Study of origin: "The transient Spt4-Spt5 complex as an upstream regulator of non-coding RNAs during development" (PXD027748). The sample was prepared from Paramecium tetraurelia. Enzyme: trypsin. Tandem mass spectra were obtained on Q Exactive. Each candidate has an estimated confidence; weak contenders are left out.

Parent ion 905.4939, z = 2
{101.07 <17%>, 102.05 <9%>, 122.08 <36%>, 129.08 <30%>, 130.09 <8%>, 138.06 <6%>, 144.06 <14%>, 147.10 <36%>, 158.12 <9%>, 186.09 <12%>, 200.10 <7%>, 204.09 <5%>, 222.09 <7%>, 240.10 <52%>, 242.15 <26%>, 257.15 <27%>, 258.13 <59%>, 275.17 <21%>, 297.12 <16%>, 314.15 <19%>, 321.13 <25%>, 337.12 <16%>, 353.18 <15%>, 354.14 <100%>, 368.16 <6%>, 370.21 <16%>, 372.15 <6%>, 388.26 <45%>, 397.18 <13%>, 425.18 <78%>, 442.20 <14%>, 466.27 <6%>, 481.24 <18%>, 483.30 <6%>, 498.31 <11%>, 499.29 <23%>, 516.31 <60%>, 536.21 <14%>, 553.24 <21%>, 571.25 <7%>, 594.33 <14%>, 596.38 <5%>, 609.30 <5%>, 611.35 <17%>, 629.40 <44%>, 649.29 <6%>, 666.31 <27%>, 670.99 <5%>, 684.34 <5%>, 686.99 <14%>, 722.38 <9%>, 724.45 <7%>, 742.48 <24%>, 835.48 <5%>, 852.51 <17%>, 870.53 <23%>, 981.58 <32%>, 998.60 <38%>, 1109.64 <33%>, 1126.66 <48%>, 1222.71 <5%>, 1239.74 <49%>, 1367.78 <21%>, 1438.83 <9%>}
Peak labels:
ion	m/z
y2	275.17
y3	388.26
y4	516.31
y5	629.40
y6	742.48
y7	870.53
y8	998.60
y9	1126.66
y10	1239.74
y11	1367.78
y12	1438.83
b3	372.15
b5	571.25
b6	684.34
y1-NH3	130.09
y4-NH3	499.29
y8-NH3	981.58
y9-NH3	1109.64
y10-NH3	1222.71
b2-H2O	240.10
b3-H2O	354.14
b4-H2O	425.18
b5-H2O	553.24
b6-H2O	666.31
a1	102.05
int. NA	186.09
int. AQ	200.10
int. QL	242.15
int. QNA	314.15
int. QLQ	370.21
int. QNAQ	442.20
imm Q	101.07
Possible peptides: {"EQNAQLQQQLLQLQK": "very high"}
PTMs: none
Elemental formula: C77H132N24O26
Mass error: -0.7 ppm
From protein: Uncharacterized protein (GSPATT00010783001, A0CUZ8)
Location: 220-234
Measured neutral mass: 1808.973 Da